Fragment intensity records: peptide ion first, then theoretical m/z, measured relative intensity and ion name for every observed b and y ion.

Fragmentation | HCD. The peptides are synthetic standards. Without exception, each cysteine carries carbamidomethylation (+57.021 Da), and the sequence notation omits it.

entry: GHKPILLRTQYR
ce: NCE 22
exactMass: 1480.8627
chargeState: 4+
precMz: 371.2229
Mz: [175.1190, 195.0876, 267.1634, 317.1908, 323.1826, 323.7054, 338.1823, 362.1985, 387.2364, 418.7405, 420.2354, 429.9347, 475.2825, 475.6210, 531.8246, 533.3195, 580.3510]
rel_int: [0.010, 0.100, 0.050, 0.040, 0.040, 0.040, 0.010, 0.050, 0.090, 0.630, 0.010, 0.100, 1.000, 0.050, 0.070, 0.030, 0.060]
annotation: ["y1", "b2", "b5++", "y7+++", "b3", "b6++", "y2", "y5++", "y9+++", "y6++", "b4", "y10+++", "y7++", "y11+++", "y8++", "b5", "y9++"]

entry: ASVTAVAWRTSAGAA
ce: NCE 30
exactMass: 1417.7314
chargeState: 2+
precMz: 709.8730
Mz: [159.0764, 161.0921, 258.1448, 289.1506, 359.1925, 430.2296, 529.2980, 600.3351, 633.3315, 819.4108, 890.4479, 942.5156, 989.5163, 1060.5535, 1130.5953, 1161.6011, 1201.6324, 1258.6538]
rel_int: [0.100, 0.130, 0.080, 0.040, 0.170, 0.190, 0.070, 0.060, 0.250, 0.580, 1.000, 0.110, 0.690, 0.330, 0.070, 0.360, 0.110, 0.090]
annotation: ["b2", "y2", "b3", "y4", "b4", "b5", "b6", "b7", "y7", "y8", "y9", "b9", "y10", "y11", "b11", "y12", "b12", "b13"]

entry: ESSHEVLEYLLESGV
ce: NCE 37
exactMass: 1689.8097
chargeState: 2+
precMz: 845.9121
Mz: [118.0863, 175.1077, 217.0819, 262.1397, 391.1823, 391.6876, 441.1729, 456.2089, 504.2664, 537.7405, 570.2155, 669.2839, 782.3679, 911.4105, 1074.4739, 1187.5579, 1300.6420]
rel_int: [0.250, 0.400, 0.070, 0.260, 0.050, 0.020, 0.200, 0.070, 0.020, 0.100, 0.700, 0.660, 0.480, 1.000, 0.860, 0.240, 0.030]
annotation: ["y1", "y2", "b2", "y3", "y4", "b7++", "b4", "b8++", "y5", "b9++", "b5", "b6", "b7", "b8", "b9", "b10", "b11"]